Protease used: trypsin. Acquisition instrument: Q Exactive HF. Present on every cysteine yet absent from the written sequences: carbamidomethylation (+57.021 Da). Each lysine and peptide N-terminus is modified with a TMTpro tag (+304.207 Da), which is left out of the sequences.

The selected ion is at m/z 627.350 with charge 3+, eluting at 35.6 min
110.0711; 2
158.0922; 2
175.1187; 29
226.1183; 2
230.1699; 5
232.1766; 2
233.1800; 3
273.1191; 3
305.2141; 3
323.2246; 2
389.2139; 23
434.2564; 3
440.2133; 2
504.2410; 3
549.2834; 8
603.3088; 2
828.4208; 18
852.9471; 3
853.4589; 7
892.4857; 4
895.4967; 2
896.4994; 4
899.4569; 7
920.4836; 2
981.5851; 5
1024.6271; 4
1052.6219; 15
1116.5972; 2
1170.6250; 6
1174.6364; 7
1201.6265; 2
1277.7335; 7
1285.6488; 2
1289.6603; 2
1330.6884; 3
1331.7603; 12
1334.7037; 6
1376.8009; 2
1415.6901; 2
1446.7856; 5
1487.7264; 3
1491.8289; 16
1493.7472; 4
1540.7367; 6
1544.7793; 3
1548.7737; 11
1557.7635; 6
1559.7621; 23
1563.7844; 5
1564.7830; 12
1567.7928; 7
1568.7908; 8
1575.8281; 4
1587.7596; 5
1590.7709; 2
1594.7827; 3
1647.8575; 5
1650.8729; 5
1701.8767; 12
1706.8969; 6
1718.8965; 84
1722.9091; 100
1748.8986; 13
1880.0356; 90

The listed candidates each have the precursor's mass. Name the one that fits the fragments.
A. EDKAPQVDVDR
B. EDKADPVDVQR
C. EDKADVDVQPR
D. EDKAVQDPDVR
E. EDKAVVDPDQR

Final answer: A, EDKAPQVDVDR. Totals of matched b and y ions: 16 for A, 10 for B, 10 for C, 12 for D and 10 for E.

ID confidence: 99%
Assigned peaks: 1880.0356 = p | 175.1187 = y1 | 389.2139 = y3 | 828.4208 = y7 | 1491.8289 = b8 | 1052.6219 = b4 | 1331.7603 = y9 | 549.2834 = b2 | 1277.7335 = b6 | 899.4569 = y8 | 853.4589 = b10^2+ | 1446.7856 = y10 | 981.5851 = b3 | 1024.6271 = a4 | 434.2564 = b1 | 504.2410 = y4 | 305.2141 = intact tag | 273.1191 = y2-NH3 | 1376.8009 = b7 | 440.2133 = int(PQVD) | 158.0922 = y1-NH3 | 603.3088 = y5